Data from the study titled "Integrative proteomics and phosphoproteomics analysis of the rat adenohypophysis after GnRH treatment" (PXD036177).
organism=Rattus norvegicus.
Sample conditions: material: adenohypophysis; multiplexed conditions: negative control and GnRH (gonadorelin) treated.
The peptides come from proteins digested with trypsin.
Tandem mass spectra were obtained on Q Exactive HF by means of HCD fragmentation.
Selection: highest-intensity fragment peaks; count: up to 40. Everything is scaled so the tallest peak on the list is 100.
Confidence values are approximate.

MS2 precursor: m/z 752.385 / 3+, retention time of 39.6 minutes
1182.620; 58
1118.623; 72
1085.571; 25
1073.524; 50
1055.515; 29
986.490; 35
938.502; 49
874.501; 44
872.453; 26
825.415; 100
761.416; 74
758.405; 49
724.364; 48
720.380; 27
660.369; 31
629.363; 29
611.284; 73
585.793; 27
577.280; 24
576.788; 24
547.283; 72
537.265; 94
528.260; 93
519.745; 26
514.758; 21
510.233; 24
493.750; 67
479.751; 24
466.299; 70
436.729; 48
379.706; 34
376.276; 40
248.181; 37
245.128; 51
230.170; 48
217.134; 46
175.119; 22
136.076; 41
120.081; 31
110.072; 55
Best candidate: (+229.16)-VHYENNSPFLTITSM(+15.99)TR - 0.99
Molecular formula: C96[13C]4H156N25[15N]O31S; Calculated monoisotopic mass: 2254.1255 Da; Cleavages seen: 13 of 16; Source protein: Dolichyl-diphosphooligosaccharide--protein glycosyltransferase subunit 1 (Rpn1, P07153); Organism: Rattus norvegicus; Order not fixed by the main ion series: V1-H2, S14-T16
Labelled peaks: H immonium (110.072), F immonium (120.081), Y immonium (136.076), y1 (175.119), int PF-CO (217.134), intact tag (230.170), int PF (245.128), b4 2+ (379.706), b5 2+ (436.729), b2 (466.299), b6 2+ (493.750), y4 (510.233), b7-H2O 2+ (528.260), b7 2+ (537.265), y5-CH4SO (547.283), b8-H2O 2+ (576.788), b8-NH3 2+ (577.280), b8 2+ (585.793), y5 (611.284), b3 (629.363), y6-CH4SO (660.369), y6 (724.364), b4 (758.405), y7-CH4SO (761.416), y7 (825.415), b5 (872.453), y8-CH4SO (874.501), y8 (938.502), b6 (986.490), b7-H2O (1055.515), b7 (1073.524), y9 (1085.571), y10-CH4SO (1118.623), y10 (1182.620)